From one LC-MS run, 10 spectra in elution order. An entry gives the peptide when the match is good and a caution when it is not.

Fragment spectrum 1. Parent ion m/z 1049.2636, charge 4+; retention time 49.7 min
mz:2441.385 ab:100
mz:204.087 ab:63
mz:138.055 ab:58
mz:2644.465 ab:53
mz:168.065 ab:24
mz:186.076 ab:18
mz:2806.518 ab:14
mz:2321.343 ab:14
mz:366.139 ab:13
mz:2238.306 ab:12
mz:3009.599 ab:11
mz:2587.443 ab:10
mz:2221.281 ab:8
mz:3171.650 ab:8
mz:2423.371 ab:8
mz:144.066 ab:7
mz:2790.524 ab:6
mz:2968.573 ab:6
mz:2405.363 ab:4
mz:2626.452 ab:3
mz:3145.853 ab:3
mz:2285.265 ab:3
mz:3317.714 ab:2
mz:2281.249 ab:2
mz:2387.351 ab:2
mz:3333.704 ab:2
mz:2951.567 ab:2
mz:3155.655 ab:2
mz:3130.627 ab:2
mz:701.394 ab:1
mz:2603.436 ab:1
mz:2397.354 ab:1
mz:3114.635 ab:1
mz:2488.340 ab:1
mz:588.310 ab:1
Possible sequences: not identified

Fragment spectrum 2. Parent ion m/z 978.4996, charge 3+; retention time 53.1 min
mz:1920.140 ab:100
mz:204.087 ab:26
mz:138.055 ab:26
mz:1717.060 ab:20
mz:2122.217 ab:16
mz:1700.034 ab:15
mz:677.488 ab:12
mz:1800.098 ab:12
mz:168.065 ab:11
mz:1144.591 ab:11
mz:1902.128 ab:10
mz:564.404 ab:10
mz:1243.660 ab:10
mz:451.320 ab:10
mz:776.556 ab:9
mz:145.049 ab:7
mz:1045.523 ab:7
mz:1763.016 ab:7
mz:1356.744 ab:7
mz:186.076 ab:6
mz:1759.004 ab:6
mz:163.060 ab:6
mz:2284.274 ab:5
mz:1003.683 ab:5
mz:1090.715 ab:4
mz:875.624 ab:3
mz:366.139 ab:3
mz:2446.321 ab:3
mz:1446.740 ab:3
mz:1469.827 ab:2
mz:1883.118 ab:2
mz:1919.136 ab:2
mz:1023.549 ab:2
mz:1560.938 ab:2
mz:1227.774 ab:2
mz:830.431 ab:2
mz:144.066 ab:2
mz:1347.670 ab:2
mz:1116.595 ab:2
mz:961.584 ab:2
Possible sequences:
* [+304.2071]-AN[+1216.4229]HSGAVVLLK[+304.2071], probability 0.90
Precursor error: -0.1 ppm | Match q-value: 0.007 | Protein: Integrin subunit alpha 6 (Itga6, A0ABK0LL92) | Residues the ladder does not order: A1-N2, G5-A6
Identified fragments:
m/z 138.06: oxonium HexNAc fragment
m/z 144.07: oxonium HexNAc fragment
m/z 168.07: oxonium HexNAc-2H2O
m/z 186.08: oxonium HexNAc-H2O
m/z 204.09: oxonium HexNAc
m/z 366.14: oxonium HexHexNAc
m/z 451.32: y1
m/z 564.40: y2
m/z 677.49: y3
m/z 776.56: y4
m/z 875.62: y5
m/z 1003.68: y7
m/z 1023.55: b8-NH3
m/z 1090.72: y8
m/z 1227.77: y9
m/z 1717.06: Y0
m/z 1920.14: Y1

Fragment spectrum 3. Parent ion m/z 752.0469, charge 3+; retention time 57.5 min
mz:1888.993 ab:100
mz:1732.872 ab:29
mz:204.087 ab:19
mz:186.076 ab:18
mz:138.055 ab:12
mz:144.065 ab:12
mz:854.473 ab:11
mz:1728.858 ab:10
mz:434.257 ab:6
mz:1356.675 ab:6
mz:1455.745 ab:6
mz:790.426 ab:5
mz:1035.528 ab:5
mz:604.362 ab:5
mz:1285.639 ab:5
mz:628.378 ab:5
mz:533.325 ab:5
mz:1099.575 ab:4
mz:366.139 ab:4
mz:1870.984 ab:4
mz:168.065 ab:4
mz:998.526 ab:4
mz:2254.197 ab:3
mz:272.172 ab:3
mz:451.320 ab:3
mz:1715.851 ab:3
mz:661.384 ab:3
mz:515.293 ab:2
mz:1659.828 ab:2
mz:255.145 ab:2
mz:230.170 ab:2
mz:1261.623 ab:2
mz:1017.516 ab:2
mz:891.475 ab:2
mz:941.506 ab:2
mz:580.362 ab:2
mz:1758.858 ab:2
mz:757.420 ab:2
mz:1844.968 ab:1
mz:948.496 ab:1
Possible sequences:
* [+304.2071]-EVAGETGSPELSGVPR with O-linked sugar of composition HexNAc1Hex1 (+365.132 Da) (unlocalised), probability 0.90
Identified fragments:
m/z 138.06: oxonium HexNAc fragment
m/z 144.07: oxonium HexNAc fragment
m/z 168.07: oxonium HexNAc-2H2O
m/z 186.08: oxonium HexNAc-H2O
m/z 204.09: oxonium HexNAc
m/z 255.15: y2-NH3
m/z 272.17: y2
m/z 366.14: oxonium HexHexNAc
m/z 434.26: b1
m/z 515.29: y5
m/z 533.33: b2
m/z 604.36: b3
m/z 628.38: y6
m/z 661.38: b4
m/z 757.42: y7
m/z 790.43: b5
m/z 854.47: y8
m/z 891.48: b6
m/z 941.51: y9
m/z 948.50: b7
m/z 998.53: y10
m/z 1017.52: b8-H2O
m/z 1035.53: b8
m/z 1099.58: y11
m/z 1261.62: b10
m/z 1285.64: y13
m/z 1356.68: y14
m/z 1455.75: y15
m/z 1888.99: Y0

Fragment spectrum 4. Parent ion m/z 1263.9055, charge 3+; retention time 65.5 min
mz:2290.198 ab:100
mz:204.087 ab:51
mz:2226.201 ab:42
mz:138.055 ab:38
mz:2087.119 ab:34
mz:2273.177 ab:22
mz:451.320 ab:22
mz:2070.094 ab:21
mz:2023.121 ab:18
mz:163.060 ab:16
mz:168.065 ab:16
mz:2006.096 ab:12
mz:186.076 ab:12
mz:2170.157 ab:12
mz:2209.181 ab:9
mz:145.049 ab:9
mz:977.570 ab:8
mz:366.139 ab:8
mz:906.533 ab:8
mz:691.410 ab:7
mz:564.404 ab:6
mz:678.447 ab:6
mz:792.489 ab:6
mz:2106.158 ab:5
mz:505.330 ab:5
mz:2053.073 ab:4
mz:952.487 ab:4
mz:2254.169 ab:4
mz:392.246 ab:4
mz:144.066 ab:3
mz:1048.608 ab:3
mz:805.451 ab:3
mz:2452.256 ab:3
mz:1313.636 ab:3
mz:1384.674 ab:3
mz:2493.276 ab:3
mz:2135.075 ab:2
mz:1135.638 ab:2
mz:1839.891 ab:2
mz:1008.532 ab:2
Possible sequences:
* [+304.2071]-SLWN[+1702.5813]M[+15.9949]SAANNNIK[+304.2071], probability 0.90
Precursor error: +0.2 ppm | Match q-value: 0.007 | Residues the ladder does not order: none
Identified fragments:
m/z 138.06: oxonium HexNAc fragment
m/z 144.07: oxonium HexNAc fragment
m/z 168.07: oxonium HexNAc-2H2O
m/z 186.08: oxonium HexNAc-H2O
m/z 204.09: oxonium HexNAc
m/z 366.14: oxonium HexHexNAc
m/z 392.25: b1
m/z 451.32: y1
m/z 505.33: b2
m/z 564.40: y2
m/z 678.45: y3
m/z 691.41: b3
m/z 792.49: y4
m/z 805.45: b4
m/z 906.53: y5
m/z 952.49: b5
m/z 977.57: y6
m/z 1048.61: y7
m/z 1135.64: y8
m/z 2087.12: Y0
m/z 2290.20: Y1
m/z 2493.28: Y2

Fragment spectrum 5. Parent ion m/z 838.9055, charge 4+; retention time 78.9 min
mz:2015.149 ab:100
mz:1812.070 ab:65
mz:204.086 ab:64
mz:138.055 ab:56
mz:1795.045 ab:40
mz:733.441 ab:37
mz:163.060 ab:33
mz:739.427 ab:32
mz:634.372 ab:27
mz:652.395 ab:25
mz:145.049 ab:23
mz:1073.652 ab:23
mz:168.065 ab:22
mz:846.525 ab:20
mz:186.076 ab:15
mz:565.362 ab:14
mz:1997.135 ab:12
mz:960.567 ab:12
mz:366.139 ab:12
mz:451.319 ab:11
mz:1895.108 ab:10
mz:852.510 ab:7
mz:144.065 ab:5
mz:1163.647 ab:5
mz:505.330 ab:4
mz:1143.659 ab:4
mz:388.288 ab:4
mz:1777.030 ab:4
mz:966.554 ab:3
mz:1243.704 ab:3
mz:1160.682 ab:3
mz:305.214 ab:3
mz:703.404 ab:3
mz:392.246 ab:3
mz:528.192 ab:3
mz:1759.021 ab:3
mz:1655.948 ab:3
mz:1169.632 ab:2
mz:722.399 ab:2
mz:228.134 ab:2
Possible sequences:
* [+304.2071]-SLEVLN[+1540.5285]LSSNK[+304.2071], probability 0.90
Precursor error: -0.2 ppm | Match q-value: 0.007 | Residues the ladder does not order: none
Identified fragments:
m/z 138.06: oxonium HexNAc fragment
m/z 144.07: oxonium HexNAc fragment
m/z 168.07: oxonium HexNAc-2H2O
m/z 186.08: oxonium HexNAc-H2O
m/z 204.09: oxonium HexNAc
m/z 228.13: internal LN
m/z 305.21: tag ion
m/z 366.14: oxonium HexHexNAc
m/z 392.25: b1
m/z 451.32: y1
m/z 505.33: b2
m/z 528.19: oxonium Hex2HexNAc
m/z 565.36: y2
m/z 634.37: b3
m/z 652.40: y3
m/z 722.40: y4-NH3
m/z 733.44: b4
m/z 739.43: y4
m/z 846.53: b5
m/z 852.51: y5
m/z 960.57: b6
m/z 966.55: y6
m/z 1073.65: b7
m/z 1143.66: b8-NH3
m/z 1160.68: b8
m/z 1812.07: Y0
m/z 2015.15: Y1

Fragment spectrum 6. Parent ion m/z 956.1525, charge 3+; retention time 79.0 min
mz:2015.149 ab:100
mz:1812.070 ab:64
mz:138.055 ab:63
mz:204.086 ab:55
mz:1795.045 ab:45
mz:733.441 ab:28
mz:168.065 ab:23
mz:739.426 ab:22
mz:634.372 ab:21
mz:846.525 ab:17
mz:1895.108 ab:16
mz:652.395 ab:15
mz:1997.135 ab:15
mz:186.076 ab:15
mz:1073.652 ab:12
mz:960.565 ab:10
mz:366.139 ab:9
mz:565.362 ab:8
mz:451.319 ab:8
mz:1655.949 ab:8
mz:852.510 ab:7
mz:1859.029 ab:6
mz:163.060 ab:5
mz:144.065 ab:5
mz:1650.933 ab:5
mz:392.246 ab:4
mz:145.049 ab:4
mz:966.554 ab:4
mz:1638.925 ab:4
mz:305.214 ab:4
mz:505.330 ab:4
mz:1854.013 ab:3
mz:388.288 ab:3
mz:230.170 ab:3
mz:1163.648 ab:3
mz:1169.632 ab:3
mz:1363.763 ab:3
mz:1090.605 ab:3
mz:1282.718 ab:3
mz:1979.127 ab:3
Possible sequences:
* [+304.2071]-SLEVLN[+1054.3700]LSSNK[+304.2071], probability 0.90
Precursor error: +0.2 ppm | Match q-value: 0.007 | Residues the ladder does not order: none
Identified fragments:
m/z 138.06: oxonium HexNAc fragment
m/z 144.07: oxonium HexNAc fragment
m/z 168.07: oxonium HexNAc-2H2O
m/z 186.08: oxonium HexNAc-H2O
m/z 204.09: oxonium HexNAc
m/z 305.21: tag ion
m/z 366.14: oxonium HexHexNAc
m/z 392.25: b1
m/z 451.32: y1
m/z 505.33: b2
m/z 565.36: y2
m/z 634.37: b3
m/z 652.40: y3
m/z 733.44: b4
m/z 739.43: y4
m/z 846.53: b5
m/z 852.51: y5
m/z 960.57: b6
m/z 966.55: y6
m/z 1073.65: b7
m/z 1812.07: Y0
m/z 2015.15: Y1

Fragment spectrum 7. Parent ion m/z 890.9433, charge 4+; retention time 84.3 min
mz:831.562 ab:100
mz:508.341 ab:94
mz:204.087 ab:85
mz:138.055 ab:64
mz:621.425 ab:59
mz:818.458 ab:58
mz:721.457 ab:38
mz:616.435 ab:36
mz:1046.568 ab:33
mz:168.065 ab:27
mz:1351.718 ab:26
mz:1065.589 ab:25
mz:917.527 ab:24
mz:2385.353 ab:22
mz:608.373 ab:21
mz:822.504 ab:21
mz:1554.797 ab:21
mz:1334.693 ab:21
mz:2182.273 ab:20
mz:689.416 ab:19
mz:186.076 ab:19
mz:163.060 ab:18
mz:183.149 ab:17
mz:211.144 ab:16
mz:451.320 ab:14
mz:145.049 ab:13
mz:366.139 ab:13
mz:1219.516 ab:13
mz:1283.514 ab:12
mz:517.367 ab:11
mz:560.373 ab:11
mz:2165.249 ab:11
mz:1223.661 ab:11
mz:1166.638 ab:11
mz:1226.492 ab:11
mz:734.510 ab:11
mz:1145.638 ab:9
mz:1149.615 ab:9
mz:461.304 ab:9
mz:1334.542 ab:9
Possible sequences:
* [+304.2071]-GVFITN[+1378.4757]ETGQPLIGK[+304.2071], probability 0.90
Precursor error: +0.8 ppm | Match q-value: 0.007 | Protein: Lysosomal alpha-glucosidase (Gaa, Q6P7A9) | Residues the ladder does not order: G1-V2, N6-E7
Identified fragments:
m/z 138.06: oxonium HexNAc fragment
m/z 168.07: oxonium HexNAc-2H2O
m/z 183.15: internal PL-CO
m/z 186.08: oxonium HexNAc-H2O
m/z 204.09: oxonium HexNAc
m/z 211.14: internal PL
m/z 366.14: oxonium HexHexNAc
m/z 451.32: y1
m/z 461.30: b2
m/z 508.34: y2
m/z 608.37: b3
m/z 621.43: y3
m/z 721.46: b4
m/z 734.51: y4
m/z 822.50: b5
m/z 831.56: y5
m/z 1065.59: b7
m/z 1149.62: b8-NH3
m/z 1166.64: b8
m/z 1223.66: b9
m/z 1334.69: b10-NH3
m/z 1351.72: b10
m/z 2182.27: Y0
m/z 2385.35: Y1

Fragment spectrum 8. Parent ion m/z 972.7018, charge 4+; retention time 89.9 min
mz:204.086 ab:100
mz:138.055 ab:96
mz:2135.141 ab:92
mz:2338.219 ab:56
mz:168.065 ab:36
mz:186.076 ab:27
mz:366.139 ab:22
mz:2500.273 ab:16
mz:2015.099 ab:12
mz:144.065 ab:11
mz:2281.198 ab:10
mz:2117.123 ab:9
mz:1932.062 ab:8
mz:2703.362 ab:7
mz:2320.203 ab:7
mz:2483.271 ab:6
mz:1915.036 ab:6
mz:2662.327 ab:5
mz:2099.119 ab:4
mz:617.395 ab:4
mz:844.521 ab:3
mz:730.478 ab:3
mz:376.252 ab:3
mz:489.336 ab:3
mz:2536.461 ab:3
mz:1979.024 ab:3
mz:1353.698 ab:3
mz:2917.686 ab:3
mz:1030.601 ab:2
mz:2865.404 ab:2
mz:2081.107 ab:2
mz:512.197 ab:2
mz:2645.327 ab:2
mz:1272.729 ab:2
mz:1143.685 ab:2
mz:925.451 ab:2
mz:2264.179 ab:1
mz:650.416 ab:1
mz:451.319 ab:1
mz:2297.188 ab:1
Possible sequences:
* [+304.2071]-ALQLNWLENGNLSR plus an N-glycan near 1956 Da; its composition is open, probability 0.90
Identified fragments:
m/z 138.06: oxonium HexNAc fragment
m/z 144.07: oxonium HexNAc fragment
m/z 168.07: oxonium HexNAc-2H2O
m/z 186.08: oxonium HexNAc-H2O
m/z 204.09: oxonium HexNAc
m/z 366.14: oxonium HexHexNAc
m/z 376.25: b1
m/z 489.34: b2
m/z 512.20: oxonium HexHexNAcFuc
m/z 617.40: b3
m/z 730.48: b4
m/z 844.52: b5
m/z 1030.60: b6
m/z 1143.69: b7
m/z 1272.73: b8
m/z 1932.06: Y0
m/z 2135.14: Y1
m/z 2281.20: Y1+Fuc
m/z 2338.22: Y2
m/z 2500.27: Y3
m/z 2662.33: Y4

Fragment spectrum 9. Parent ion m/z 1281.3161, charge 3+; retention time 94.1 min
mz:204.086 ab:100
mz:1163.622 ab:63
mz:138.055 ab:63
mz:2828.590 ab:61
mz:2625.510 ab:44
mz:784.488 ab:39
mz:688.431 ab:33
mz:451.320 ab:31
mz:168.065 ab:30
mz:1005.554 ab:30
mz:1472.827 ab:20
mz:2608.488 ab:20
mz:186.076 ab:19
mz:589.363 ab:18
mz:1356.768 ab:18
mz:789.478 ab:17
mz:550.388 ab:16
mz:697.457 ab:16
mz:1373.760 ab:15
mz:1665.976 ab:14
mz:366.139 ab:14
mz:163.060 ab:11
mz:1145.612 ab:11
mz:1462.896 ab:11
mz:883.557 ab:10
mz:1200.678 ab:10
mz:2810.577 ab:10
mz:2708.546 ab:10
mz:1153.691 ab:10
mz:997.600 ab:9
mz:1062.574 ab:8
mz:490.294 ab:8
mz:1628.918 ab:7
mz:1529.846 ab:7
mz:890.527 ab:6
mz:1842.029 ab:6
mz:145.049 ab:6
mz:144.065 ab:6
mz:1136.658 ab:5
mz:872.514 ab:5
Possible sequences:
* [+304.2071]-GQVVTTDGTPLVGVN[+1216.4229]VSFVK[+304.2071], probability 0.90
Precursor error: +0.0 ppm | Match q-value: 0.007 | Protein: Teneurin-2 (Tenm2, Q9R1K2) | Residues the ladder does not order: G1-Q2, P10-L11
Identified fragments:
m/z 138.06: oxonium HexNAc fragment
m/z 144.07: oxonium HexNAc fragment
m/z 168.07: oxonium HexNAc-2H2O
m/z 186.08: oxonium HexNAc-H2O
m/z 204.09: oxonium HexNAc
m/z 366.14: oxonium HexHexNAc
m/z 451.32: y1
m/z 490.29: b2
m/z 550.39: y2
m/z 589.36: b3
m/z 688.43: b4
m/z 697.46: y3
m/z 784.49: y4
m/z 789.48: b5
m/z 872.51: b6-H2O
m/z 883.56: y5
m/z 890.53: b6
m/z 997.60: y6
m/z 1005.55: b7
m/z 1062.57: b8
m/z 1136.66: y8-NH3
m/z 1145.61: b9-H2O
m/z 1153.69: y8
m/z 1163.62: b9
m/z 1373.76: b11
m/z 1462.90: y11
m/z 1472.83: b12
m/z 1529.85: b13
m/z 1628.92: b14
m/z 1842.03: b16
m/z 2625.51: Y0
m/z 2828.59: Y1

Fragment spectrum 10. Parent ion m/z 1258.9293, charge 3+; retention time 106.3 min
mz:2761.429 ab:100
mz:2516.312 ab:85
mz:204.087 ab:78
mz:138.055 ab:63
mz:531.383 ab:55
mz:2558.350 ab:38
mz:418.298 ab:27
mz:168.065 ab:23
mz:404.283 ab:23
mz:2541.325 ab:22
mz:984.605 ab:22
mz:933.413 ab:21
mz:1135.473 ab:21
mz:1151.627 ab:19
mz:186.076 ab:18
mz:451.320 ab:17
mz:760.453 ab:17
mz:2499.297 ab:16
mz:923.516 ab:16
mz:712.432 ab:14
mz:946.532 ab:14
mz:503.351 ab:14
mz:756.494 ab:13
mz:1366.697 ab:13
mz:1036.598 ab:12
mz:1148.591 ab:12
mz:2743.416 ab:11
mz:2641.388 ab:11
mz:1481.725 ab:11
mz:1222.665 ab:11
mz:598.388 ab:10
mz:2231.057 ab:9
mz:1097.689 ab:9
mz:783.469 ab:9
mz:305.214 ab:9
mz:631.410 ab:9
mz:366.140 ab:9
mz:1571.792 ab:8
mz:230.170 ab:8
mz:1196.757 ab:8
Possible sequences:
* [+304.2071]-LLPQIDIVN[+1216.4229]ISDSFEMTYR, probability 0.90
Precursor error: +0.2 ppm | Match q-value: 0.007 | Protein: Glutamate receptor 1 (Gria1, P19490) | Residues the ladder does not order: P3-Q4, I5-D6, N9-I10, S11-D12, S13-R19
Identified fragments:
m/z 138.06: oxonium HexNAc fragment
m/z 168.07: oxonium HexNAc-2H2O
m/z 186.08: oxonium HexNAc-H2O
m/z 204.09: oxonium HexNAc
m/z 305.21: tag ion
m/z 366.14: oxonium HexHexNAc
m/z 418.30: b1
m/z 531.38: b2
m/z 756.49: b4
m/z 933.41: y7
m/z 984.61: b6
m/z 1097.69: b7
m/z 1135.47: y9
m/z 1196.76: b8
m/z 2558.35: Y0
m/z 2761.43: Y1

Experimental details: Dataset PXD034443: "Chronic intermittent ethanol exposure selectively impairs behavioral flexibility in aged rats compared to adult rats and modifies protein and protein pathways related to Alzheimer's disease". The sample derives from Rattus norvegicus. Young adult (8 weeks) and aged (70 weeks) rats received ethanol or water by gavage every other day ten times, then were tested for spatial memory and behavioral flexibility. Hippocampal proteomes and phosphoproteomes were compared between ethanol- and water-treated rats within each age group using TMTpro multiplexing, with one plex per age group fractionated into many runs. The sample: material: hippocampus; time: young adult (8 weeks old at start); tmt mix: ethanol gavage and water gavage rats; fraction: 8. Cleavage enzyme: trypsin. MS used: Q Exactive HF.